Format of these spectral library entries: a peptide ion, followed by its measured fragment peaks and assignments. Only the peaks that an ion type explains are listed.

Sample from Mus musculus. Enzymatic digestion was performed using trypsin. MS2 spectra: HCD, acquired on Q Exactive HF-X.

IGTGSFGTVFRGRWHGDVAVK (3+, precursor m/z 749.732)
171.11[17%] (b2)
246.18[16%] (y2)
416.29[14%] (y4)
693.03[17%] (y19³⁺)
708.37[10%] (y7-NH3)
743.73[21%] (parent-H2O³⁺)
820.41[8%] (b9)
907.94[11%] (b17-NH3²⁺)
916.46[56%] (b17²⁺)
960.00[12%] (y17²⁺)
965.98[15%] (b18²⁺)
988.52[39%] (y18²⁺)
992.50[9%] (b19-H2O²⁺)
1001.50[43%] (b19²⁺)
1030.53[7%] (y19-NH3²⁺)
1039.04[28%] (y19²⁺)
1042.52[7%] (b20-NH3²⁺)
1051.04[36%] (b20²⁺)
1059.05[21%] (y20-NH3²⁺)
1067.55[100%] (y20²⁺)
Confidence: 99%